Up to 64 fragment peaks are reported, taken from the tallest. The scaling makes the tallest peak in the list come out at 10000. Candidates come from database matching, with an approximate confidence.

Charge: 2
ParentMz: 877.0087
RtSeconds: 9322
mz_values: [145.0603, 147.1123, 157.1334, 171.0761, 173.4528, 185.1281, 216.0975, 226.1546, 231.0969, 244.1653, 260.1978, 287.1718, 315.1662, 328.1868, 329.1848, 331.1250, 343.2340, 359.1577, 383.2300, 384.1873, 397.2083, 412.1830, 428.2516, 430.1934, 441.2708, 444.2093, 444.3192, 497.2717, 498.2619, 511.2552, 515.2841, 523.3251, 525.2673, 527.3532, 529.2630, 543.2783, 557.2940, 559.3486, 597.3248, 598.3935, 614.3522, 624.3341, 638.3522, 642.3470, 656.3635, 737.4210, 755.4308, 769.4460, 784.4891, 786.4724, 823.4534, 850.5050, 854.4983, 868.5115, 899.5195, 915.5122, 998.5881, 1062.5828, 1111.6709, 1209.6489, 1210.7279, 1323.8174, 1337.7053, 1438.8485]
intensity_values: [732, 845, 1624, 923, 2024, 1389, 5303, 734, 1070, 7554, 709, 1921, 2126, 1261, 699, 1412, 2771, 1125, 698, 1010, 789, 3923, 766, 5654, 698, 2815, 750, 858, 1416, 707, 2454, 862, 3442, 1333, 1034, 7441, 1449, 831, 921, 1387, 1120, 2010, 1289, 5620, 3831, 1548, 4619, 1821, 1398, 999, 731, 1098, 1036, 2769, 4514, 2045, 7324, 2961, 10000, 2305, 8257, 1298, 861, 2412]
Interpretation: SGAVDIVIVDSVAALVPK - 0.99
Mods: none | Molecular formula: C79H137N19O25 | Calculated monoisotopic mass: 1752.0033 Da | Mass error: -0.3 ppm | Share of listed intensity explained: 68% | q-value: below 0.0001 | Precursor neutral mass: 1752.003 Da
Fragment annotation: 1111.6709 is y11, 1210.7279 is y12, 244.1653 is y2, 543.2783 is b6, 998.5881 is y10, 430.1934 is b5, 642.3470 is b7, 216.0975 is b3, 755.4308 is b8, 899.5195 is y9, 412.1830 is b5-H2O, 525.2673 is b6-H2O, 343.2340 is y3, 515.2841 is a6, 1438.8485 is y14, 315.1662 is b4, 624.3341 is b7-H2O, 287.1718 is a4, 737.4210 is b8-H2O, 784.4891 is y8, 598.3935 is y6, 527.3532 is y5, 1323.8174 is y13, 328.1868 is internal VDI, 614.3522 is a7, 854.4983 is b9, 147.1123 is y1, 226.1546 is y2-H2O, 145.0603 is b2, 441.2708 is internal DIVI
Likely also present: AITEQFFENIDALLK, 2+, precursor 876.46. Ions: 185.1281 is b2, 260.1978 is y2, 444.3192 is y4, 559.3486 is y5, 786.4724 is y7, 915.5122 is y8, 1062.5828 is y9, 1209.6489 is y10, 1337.7053 is y11

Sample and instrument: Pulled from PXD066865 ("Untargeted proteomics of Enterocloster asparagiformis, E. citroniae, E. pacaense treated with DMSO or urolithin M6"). Conditions of this sample: material: cell lysate; treatment: vehicle (DMSO); time: 4 h. Proteolysis: trypsin. Instrument of acquisition: Orbitrap Fusion.